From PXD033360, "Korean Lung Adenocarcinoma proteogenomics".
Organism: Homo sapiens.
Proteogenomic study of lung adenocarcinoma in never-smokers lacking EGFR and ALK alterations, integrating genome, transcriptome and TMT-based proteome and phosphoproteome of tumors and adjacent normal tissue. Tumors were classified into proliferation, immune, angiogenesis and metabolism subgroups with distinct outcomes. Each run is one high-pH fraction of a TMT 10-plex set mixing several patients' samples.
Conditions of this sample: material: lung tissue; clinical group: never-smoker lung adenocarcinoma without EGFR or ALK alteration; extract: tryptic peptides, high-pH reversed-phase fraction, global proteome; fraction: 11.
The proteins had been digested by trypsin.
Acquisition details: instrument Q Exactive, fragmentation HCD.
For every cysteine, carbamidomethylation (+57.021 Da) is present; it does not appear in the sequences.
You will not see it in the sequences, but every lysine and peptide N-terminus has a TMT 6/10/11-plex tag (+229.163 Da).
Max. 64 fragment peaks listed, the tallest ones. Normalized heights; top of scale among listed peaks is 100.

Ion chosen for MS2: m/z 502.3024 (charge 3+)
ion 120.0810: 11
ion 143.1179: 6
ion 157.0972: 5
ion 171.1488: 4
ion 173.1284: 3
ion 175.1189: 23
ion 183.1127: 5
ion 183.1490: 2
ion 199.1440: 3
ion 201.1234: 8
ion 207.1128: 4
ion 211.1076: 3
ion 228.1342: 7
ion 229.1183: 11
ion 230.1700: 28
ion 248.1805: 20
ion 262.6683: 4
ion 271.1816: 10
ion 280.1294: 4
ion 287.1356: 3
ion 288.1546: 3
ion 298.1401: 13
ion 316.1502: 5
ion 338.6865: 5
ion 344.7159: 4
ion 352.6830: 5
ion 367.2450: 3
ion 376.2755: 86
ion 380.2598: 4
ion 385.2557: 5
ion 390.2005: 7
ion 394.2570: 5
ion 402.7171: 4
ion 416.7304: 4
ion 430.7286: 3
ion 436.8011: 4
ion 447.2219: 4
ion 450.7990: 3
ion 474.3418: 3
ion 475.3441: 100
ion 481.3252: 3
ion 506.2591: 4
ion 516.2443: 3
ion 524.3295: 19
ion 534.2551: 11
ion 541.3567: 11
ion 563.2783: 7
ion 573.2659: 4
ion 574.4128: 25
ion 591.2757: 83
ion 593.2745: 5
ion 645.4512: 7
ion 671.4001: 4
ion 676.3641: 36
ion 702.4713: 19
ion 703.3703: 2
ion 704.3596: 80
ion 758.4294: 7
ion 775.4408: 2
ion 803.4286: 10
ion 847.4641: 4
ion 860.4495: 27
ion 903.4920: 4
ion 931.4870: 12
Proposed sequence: CGSGIVGAVVK
Confidence: very high, 99%
Alternatives: none close
Modified residues: only the fixed ones; Elemental formula: C60[13C]8H119N15[15N]2O18S; Precursor mass error: +0.3 ppm; Matched intensity: 70%; Backbone bonds with an ion: 10 of 10; Protein match: PDZ and LIM domain protein 3 (PDLIM3, Q53GG5); Organism: Homo sapiens; Order not fixed by the main ion series: none
Matched peaks: 157.0972 = int VG, 171.1488 = int VV-CO, 199.1440 = int VV, 228.1342 = int VGA, 230.1700 = whole tag, 376.2755 = y1, 390.2005 = b1, 447.2219 = b2, 475.3441 = y2, 506.2591 = a3, 516.2443 = b3-H2O, 534.2551 = b3, 563.2783 = a4, 573.2659 = b4-H2O, 574.4128 = y3, 591.2757 = b4, 645.4512 = y4, 676.3641 = a5, 702.4713 = y5, 704.3596 = b5, 803.4286 = b6, 860.4495 = b7, 903.4920 = a8, 931.4870 = b8